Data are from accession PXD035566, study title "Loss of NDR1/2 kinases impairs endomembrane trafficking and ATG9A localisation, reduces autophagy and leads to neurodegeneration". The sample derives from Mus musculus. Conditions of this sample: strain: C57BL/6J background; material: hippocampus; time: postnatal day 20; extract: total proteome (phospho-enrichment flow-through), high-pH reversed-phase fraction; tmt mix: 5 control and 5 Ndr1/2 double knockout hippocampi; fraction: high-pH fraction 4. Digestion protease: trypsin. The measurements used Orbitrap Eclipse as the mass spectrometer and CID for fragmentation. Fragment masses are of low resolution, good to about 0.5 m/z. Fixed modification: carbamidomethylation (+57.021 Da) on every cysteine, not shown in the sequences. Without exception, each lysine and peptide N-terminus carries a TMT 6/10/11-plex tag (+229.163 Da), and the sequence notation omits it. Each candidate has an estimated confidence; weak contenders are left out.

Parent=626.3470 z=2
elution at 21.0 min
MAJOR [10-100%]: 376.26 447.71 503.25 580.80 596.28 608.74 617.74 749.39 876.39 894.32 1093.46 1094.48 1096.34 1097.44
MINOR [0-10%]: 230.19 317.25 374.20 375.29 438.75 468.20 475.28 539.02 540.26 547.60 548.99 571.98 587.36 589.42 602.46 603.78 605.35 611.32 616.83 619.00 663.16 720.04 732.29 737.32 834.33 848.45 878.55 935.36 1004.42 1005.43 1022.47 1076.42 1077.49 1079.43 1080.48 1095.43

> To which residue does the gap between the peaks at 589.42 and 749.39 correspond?
The gap equals 159.97 and corresponds to cysteine (C) with carbamidomethylation, which has a residue mass of 160.03.

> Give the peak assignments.
b2 = 374.20, y4^2 = 375.29, y1 = 376.26, b6^2 = 438.75, a3 = 475.28, b3 = 503.25, y3 = 589.42, precursor-H2O^2 = 617.74, y4 = 749.39, b6 = 876.39, y6 = 935.36

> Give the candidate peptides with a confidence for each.
SGECGRK, 99%

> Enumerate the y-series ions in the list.
y1, y3, y4 and y6.